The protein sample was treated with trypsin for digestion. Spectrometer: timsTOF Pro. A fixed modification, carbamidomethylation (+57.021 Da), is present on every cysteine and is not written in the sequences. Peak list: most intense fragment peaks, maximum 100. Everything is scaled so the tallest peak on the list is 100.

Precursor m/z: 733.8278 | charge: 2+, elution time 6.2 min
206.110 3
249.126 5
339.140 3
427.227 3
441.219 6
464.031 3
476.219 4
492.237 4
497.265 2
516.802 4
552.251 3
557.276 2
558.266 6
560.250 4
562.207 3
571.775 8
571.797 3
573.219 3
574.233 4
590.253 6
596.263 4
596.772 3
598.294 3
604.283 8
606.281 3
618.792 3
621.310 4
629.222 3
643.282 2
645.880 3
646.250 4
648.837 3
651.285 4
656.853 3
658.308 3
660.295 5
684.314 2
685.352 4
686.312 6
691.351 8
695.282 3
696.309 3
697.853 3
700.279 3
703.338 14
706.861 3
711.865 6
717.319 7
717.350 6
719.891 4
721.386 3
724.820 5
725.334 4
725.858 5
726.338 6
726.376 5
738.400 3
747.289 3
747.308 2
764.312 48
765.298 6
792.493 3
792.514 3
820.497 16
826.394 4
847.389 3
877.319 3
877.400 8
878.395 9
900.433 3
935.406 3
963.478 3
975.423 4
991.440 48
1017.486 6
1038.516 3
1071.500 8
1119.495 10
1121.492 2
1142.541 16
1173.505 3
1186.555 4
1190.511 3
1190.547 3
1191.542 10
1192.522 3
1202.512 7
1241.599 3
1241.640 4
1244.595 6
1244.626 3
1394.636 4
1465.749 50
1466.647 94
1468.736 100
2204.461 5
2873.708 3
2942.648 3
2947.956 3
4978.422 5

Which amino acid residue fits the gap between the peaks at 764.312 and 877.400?
Here the gap is 113.088, a match for leucine or isoleucine (L/I) with its residue mass of 113.084.

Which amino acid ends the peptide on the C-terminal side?
Residue: arginine (R).

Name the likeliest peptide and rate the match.
FEAQNICYEHR (prob. 99%)

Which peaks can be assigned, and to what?
249.126	a(2)
427.227	int AQNI
441.219	y(3)
476.219	b(4)
560.250	y(8)++
573.219	b(5)-NH3
590.253	b(5)
604.283	y(4)
651.285	y(10)-H2O++
660.295	y(10)++
686.312	b(6)-NH3
703.338	b(6)
724.820	precursor-H2O++
747.289	y(5)-NH3
764.312	y(5)
877.400	y(6)
991.440	y(7)
1119.495	y(8)
1173.505	y(9)-NH3
1190.547	y(9)
1466.647	precursor